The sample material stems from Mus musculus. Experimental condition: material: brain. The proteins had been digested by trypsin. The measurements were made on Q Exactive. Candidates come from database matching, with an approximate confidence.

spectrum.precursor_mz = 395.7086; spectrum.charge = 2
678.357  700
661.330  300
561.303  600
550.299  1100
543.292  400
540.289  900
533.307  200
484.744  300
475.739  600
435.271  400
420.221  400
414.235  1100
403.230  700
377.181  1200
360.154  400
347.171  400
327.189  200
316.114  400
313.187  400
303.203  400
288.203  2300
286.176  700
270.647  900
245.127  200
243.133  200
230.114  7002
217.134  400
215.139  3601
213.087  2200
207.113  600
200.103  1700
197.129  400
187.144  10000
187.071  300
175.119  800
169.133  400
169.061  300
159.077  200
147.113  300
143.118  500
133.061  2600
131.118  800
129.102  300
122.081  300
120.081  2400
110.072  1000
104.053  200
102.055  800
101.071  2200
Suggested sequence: TLAQFPN - 95%
Elemental formula: C36H55N9O11
Mass error: +0.7 ppm
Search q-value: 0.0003
Ion assignments:
ion	m/z
immonium Q	101.071
immonium F	120.081
y1	133.061
a2	187.144
b2-H2O	197.129
internal AQ	200.103
y2-NH3	213.087
b2	215.139
internal FP-CO	217.134
y2	230.114
internal FP	245.127
b3	286.176
internal LAQ	313.187
internal AQF	347.171
y3-NH3	360.154
y3	377.181
b4	414.235
a5	533.307
b5-H2O	543.292
b5	561.303